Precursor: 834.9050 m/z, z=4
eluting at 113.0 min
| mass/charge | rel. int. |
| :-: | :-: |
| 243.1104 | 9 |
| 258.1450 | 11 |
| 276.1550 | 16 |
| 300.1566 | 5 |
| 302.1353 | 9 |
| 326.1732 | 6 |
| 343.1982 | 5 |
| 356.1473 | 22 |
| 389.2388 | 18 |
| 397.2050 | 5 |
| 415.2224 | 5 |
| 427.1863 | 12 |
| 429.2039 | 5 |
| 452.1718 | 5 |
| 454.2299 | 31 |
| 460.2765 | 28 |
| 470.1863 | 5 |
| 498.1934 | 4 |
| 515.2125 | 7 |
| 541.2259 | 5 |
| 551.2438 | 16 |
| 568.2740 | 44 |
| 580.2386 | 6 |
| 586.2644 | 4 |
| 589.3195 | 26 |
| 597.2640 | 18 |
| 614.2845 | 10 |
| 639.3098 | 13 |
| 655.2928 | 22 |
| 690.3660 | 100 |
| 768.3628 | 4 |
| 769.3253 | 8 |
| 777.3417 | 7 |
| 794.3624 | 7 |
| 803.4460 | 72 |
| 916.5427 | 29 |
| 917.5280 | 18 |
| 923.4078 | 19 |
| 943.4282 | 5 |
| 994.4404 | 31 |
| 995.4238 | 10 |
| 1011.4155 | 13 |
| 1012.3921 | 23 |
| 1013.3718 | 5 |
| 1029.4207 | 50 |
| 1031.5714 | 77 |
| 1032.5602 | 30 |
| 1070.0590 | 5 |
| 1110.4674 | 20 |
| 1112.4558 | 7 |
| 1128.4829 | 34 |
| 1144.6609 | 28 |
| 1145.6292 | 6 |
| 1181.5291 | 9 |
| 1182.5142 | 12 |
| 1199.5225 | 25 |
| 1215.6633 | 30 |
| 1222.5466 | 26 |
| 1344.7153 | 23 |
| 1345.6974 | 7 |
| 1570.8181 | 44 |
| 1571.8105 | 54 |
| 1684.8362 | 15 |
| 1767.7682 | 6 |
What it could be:
1) GQSAGNVGDEGGVAPDIQNPEEALDLITEAIEK - 99%
Error: -2.9 ppm
Explained intensity: 78%
Cleavages seen: 18 of 32
Source protein: Enolase (SMACR_00379, A0A8S8ZQ61)
Peptide ends: one end was not made by the enzyme
Assigned peaks: int(QN) = 243.1104, y2-H2O = 258.1450, y2 = 276.1550, int(ALD) = 300.1566, int(TEA) = 302.1353, int(PDI) = 326.1732, int(PEE) = 356.1473, y3 = 389.2388, int(APDI) = 397.2050, int(PDIQ) = 454.2299, y4 = 460.2765, int(NPEE) = 470.1863, b6-NH3 = 498.1934, b6 = 515.2125, int(PDIQN) = 568.2740, y5 = 589.3195, b7-NH3 = 597.2640, b7 = 614.2845, int(PEEALD) = 655.2928, y6 = 690.3660, b9-NH3 = 769.3253, y7 = 803.4460, y8 = 916.5427, b12-H2O = 1011.4155, b12-NH3 = 1012.3921, b12 = 1029.4207, y9 = 1031.5714, b13-H2O = 1110.4674, b13 = 1128.4829, y10 = 1144.6609, b14-H2O = 1181.5291, b14-NH3 = 1182.5142, b14 = 1199.5225, y11 = 1215.6633, y12 = 1344.7153, y14 = 1570.8181, y14+i = 1571.8105, y15 = 1684.8362

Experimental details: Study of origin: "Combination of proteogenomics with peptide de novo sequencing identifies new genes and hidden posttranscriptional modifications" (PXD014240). Biological source: Sordaria macrospora. Conditions of this sample: strain: R19027 (wild type); genotype: wild type; genome: PRJNA391581; material: mycelium; time: 7 days; medium: BMM liquid medium; method: trypsin digestion, pH 8. Proteolysis: trypsin.